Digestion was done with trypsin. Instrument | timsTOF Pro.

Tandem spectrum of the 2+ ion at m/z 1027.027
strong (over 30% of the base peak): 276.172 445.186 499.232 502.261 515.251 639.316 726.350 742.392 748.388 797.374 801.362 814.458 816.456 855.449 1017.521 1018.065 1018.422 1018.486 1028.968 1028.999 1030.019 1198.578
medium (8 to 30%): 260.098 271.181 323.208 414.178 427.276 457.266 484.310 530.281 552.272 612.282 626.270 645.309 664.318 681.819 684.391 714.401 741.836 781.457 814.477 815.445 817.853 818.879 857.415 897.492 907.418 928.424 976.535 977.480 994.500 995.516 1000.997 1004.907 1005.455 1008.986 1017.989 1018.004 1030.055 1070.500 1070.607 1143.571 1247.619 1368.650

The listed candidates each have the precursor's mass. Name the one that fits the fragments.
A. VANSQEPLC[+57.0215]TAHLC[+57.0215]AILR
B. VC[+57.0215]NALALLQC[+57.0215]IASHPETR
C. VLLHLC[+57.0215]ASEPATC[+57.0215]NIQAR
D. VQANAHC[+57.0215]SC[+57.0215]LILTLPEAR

B fits best.

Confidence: 0.99
Peak assignments: 276.17: y2; 502.26: y4; 639.32: y5; 726.35: y6; 797.37: y7; 1070.50: y9; 1198.58: y10; 748.39: y13(2+); 977.48: y17(2+); 445.19: b4; 742.39: b7; 1143.57: b10; 612.28: b6-NH3; 714.40: a7; 1018.00: prec-H2O(2+)